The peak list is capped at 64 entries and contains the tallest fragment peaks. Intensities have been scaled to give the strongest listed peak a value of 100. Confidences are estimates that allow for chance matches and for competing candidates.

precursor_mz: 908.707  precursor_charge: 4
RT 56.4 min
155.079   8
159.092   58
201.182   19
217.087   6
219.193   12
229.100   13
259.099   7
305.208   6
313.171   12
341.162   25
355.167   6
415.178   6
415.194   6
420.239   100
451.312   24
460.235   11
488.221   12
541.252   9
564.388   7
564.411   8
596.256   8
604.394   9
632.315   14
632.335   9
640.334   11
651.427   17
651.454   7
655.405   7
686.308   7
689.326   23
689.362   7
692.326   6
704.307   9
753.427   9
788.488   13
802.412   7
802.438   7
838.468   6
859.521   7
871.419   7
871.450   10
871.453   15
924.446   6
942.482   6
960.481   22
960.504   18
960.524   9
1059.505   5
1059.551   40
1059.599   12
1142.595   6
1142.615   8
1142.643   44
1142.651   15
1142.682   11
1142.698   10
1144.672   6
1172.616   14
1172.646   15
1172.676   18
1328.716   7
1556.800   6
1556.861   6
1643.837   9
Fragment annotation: 451.31 (y_1 +K[iTRAQ8plex]); 564.41 (y_2 +L); 651.43 (y_3 +S); 788.49 (y_4 +H); 859.52 (y_5 +A); 1142.65 (y_8 +PGE); 1328.72 (y_9 +W); 1556.80 (y_11 +PM); 1643.84 (y_12 +S); 420.24 (b_1 +[iTRAQ8plex]-D); 632.32 (b_3 +PN[Deamidated]); 689.33 (b_4 +G); 802.44 (b_5 +I); 960.50 (b_7 +SA); 1059.55 (b_8 +V); 1172.65 (b_9 +I); 871.45 (b_6-H2O); 942.48 (b_7-H2O); 155.08 (internal PG); 229.10 (internal PM); 341.16 (internal PGW); 415.18 (internal PMW); 488.22 (internal PGWF); 541.25 (internal PN[Deamidated]GISA); 704.31 (internal PGWFSE); 159.09 (imm. W); 305.21 (intact tag)
Rank 1: [iTRAQ8plex]-DPN[Deamidated]GISAVIPGWFSEISPMWPGEAHSLK[iTRAQ8plex]
Match confidence: very strong
Monoisotopic mass: 3630.8642 Da; Share of listed intensity explained: 56%; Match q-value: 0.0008; Organism: Arachis hypogaea; Order not fixed by the main ion series: P2-N3, S6-A7, P10-I16, P18-M19, P21-E23

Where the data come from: The material is from Arachis hypogaea. Experimental condition: run type: fraction series; material: shell; extract: high-pH reversed-phase peptide fraction; itraq channels: mixed treatment conditions. The proteins had been digested by trypsin. Spectra from TripleTOF 5600.